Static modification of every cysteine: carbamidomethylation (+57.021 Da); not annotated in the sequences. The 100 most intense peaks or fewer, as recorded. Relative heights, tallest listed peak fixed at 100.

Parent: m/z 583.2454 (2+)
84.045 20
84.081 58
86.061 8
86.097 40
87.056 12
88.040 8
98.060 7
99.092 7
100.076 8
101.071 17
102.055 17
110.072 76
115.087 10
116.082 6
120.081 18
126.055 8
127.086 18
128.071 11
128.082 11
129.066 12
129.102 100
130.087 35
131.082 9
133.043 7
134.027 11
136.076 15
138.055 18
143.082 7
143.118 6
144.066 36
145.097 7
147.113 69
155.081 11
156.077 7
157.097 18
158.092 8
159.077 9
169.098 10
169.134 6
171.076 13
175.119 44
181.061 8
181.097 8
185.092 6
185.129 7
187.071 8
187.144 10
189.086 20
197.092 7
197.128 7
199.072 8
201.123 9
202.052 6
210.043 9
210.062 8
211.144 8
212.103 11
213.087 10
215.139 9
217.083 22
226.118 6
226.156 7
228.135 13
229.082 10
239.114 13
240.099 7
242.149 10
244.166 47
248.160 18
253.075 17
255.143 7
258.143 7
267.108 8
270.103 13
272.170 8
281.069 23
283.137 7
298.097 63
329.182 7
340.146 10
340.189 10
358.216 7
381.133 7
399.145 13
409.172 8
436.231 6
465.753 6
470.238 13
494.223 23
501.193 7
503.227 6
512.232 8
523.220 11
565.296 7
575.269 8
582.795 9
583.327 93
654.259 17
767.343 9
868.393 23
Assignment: CHTIMN(deam)CTK (fairly confident)
Calculated mass: 1164.4726 Da
Precursor error: +3.1 ppm
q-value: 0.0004
Species: Caenorhabditis elegans
Order not shown by the fragments: N6-C7
Peak labels: 147.113 y1; 248.160 y2; 523.220 y4; 654.259 y5; 767.343 y6; 868.393 y7; 503.227 y8^2; 298.097 b2; 399.145 b3; 512.232 b4; 129.102 y1-H2O; 130.087 y1-NH3; 381.133 b3-H2O; 494.223 b4-H2O; 133.043 a1; 270.103 a2; 84.081 Imm-K-NH3; 86.097 Imm-L/I; 110.072 Imm-H

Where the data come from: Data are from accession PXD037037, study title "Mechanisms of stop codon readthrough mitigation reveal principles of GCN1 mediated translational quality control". Organisms in this study: Caenorhabditis elegans and Homo sapiens. enzyme=trypsin. Precursors were fragmented using HCD; instrument: Q Exactive HF.